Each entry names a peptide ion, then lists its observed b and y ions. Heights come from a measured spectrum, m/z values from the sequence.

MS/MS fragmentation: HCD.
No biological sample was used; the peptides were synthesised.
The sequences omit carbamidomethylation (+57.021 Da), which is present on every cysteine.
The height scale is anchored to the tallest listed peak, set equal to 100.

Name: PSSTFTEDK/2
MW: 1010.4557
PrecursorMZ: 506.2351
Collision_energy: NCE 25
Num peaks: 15
147.113 11 y1
185.092 38 b2
262.140 25 y2
272.124 5 b3
373.172 7 b4
391.182 4 y3
492.230 12 y4
520.240 3 b5
621.288 2 b6
639.298 15 y5
740.346 17 y6
750.330 7 b7
827.378 84 y7
865.357 10 b8
914.410 100 y8

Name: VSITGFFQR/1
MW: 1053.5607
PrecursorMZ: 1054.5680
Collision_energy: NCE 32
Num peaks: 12
175.119 100 y1
187.108 7 b2
303.178 13 y2
401.239 8 b4
450.246 10 y3
458.261 8 b5
597.314 4 y4
605.329 9 b6
654.336 15 y5
752.398 3 b7
755.383 10 y6
868.468 4 y7

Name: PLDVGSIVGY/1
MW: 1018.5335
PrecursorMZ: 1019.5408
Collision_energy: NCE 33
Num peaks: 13
182.081 1 y1
211.144 10 b2
239.103 2 y2
326.171 100 b3
338.171 5 y3
425.239 32 b4
482.261 21 b5
569.293 42 b6
595.309 2 y6
682.377 19 b7
694.377 2 y7
781.445 9 b8
838.467 2 b9

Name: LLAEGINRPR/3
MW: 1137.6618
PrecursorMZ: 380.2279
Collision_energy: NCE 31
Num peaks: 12
175.119 7 y1
227.175 7 b2
272.172 12 y2
328.204 1 y5²⁺
356.714 34 y6²⁺
421.236 17 y7²⁺
456.754 100 y8²⁺
513.296 40 y9²⁺
542.316 4 y4
712.421 6 y6
841.464 3 y7
912.501 2 y8

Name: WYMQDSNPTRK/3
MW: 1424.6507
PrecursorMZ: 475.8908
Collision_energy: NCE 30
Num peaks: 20
147.113 11 y1
251.161 29 y4²⁺
303.214 2 y2
308.182 5 y5²⁺
350.150 14 b2
351.698 9 y6²⁺
404.262 9 y3
409.212 2 y7²⁺
473.241 21 y8²⁺
481.190 6 b3
501.314 100 y4
538.761 60 y9²⁺
615.357 18 y5
620.293 35 y10²⁺
640.280 15 b10²⁺
702.389 24 y6
724.276 2 b5
817.416 35 y7
945.475 23 y8
1076.515 2 y9